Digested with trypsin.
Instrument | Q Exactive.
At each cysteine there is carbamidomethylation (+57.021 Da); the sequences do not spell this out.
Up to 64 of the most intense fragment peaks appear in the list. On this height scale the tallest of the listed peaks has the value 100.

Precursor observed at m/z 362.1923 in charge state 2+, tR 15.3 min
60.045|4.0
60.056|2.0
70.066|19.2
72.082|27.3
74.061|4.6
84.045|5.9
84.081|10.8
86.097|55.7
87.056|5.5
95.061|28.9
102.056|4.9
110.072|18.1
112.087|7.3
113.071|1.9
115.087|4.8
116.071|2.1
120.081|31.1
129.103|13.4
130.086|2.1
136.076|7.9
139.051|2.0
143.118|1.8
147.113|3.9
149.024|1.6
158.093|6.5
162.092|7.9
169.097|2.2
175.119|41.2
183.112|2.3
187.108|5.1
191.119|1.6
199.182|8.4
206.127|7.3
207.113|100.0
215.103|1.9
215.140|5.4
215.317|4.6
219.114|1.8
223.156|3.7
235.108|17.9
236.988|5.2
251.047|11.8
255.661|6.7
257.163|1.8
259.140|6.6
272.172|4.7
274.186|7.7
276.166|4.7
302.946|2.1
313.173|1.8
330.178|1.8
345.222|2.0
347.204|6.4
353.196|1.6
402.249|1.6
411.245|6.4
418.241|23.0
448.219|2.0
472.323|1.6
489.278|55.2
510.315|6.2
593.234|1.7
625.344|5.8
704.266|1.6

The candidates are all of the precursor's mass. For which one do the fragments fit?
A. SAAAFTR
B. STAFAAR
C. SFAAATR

C: SFAAATR.

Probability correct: 0.99
Ion assignments:
- y_1, 175.119
- y_2, 276.166
- y_3, 347.204
- y_4, 418.241
- y_5, 489.278
- b_2, 235.108
- b_5, 448.219
- y_1-NH3, 158.093
- y_2-NH3, 259.140
- y_3-NH3, 330.178
- a_1, 60.045
- a_2, 207.113
- internal-FA-CO, 191.119
- internal-FA, 219.114
- imm. T, 74.061
- imm. R-NH3, 112.087
- imm. F, 120.081